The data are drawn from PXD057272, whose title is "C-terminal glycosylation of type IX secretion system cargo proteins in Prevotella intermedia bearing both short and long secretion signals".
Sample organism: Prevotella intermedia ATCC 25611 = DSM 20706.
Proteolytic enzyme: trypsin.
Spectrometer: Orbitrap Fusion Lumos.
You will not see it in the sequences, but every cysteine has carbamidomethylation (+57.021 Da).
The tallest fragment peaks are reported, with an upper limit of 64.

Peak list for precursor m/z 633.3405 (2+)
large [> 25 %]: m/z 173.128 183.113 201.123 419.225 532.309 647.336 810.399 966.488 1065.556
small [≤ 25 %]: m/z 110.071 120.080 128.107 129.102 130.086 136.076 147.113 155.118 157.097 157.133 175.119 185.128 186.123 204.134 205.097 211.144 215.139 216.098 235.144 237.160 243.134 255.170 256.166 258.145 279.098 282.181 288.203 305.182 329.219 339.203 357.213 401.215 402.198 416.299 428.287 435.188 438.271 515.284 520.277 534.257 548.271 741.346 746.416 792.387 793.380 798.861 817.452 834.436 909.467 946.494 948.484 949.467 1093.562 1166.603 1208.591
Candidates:
#1 VTVGVYDINTGK	99%
Chemical formula: C56H92N14O19; Theoretical neutral mass: 1264.6663 Da; Precursor error: +0.1 ppm; Bonds covered: 11 of 11; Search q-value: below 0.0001; Precursor neutral mass: 1264.666 Da
Marked peaks: 147.11 = y1, 204.13 = y2, 305.18 = y3, 419.23 = y4, 532.31 = y5, 647.34 = y6, 810.40 = y7, 909.47 = y8, 966.49 = y9, 1065.56 = y10, 1166.60 = y11, 201.12 = b2, 357.21 = b4, 129.10 = y1-H2O, 130.09 = y1-NH3, 186.12 = y2-H2O, 401.22 = y4-H2O, 402.20 = y4-NH3, 515.28 = y5-NH3, 792.39 = y7-H2O, 793.38 = y7-NH3, 948.48 = y9-H2O, 949.47 = y9-NH3, 183.11 = b2-H2O, 282.18 = b3-H2O, 339.20 = b4-H2O, 438.27 = b5-H2O, 173.13 = a2, 329.22 = a4, 157.10 = VG internal, 216.10 = NT internal, 256.17 = VGV internal, 258.15 = TVG internal, 279.10 = YD internal, 435.19 = GVYD internal, 136.08 = Y immonium
Probably co-isolated: FGVDGESDFEANTDKLR, charge 3, m/z 633.96; its peaks: 175.12 = y1, 205.10 = b2, 288.20 = y2, 416.30 = y3, 746.42 = y6, 817.45 = y7, 946.49 = y8, 1093.56 = y9, 1208.59 = y10